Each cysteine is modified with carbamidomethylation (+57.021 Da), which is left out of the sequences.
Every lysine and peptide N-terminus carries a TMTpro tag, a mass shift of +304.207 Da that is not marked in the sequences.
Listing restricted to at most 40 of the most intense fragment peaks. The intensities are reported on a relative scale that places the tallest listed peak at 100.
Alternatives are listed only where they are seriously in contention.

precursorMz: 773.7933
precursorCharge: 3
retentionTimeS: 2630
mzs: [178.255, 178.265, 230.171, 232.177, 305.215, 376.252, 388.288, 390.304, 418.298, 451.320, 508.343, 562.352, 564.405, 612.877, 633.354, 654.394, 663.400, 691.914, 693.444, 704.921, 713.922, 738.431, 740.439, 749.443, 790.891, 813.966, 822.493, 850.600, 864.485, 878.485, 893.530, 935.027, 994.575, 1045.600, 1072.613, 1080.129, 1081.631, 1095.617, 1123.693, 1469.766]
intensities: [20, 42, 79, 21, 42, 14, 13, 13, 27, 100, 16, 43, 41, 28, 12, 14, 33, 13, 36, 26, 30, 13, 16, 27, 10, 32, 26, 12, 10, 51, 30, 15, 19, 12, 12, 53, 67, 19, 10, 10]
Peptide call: LKSGETTTAEEIK [almost certain]
Theoretical neutral mass: 2318.3515 Da
Precursor error: +2.8 ppm
Explained intensity: 63%
Order taken from the database: S3-E5
Assigned peaks:
451.32	y1
564.41	y2
693.44	y3
822.49	y4
893.53	y5
994.58	y6
1095.62	y7
1469.77	y11
418.30	b1
850.60	b2
1123.69	b5
562.35	b5^2
612.88	b6^2
663.40	b7^2
713.92	b8^2
749.44	b9^2
813.97	b10^2
878.49	b11^2
935.03	b12^2
654.39	b7-H2O^2
704.92	b8-H2O^2
740.44	b9-H2O^2
390.30	a1
305.22	intact tag

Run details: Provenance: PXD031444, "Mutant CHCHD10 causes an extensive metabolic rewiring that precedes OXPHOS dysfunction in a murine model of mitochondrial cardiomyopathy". Material from Mus musculus was analysed. Recorded for this sample: material: heart. The proteins underwent trypsin digestion. Setup: Orbitrap Fusion Lumos, HCD.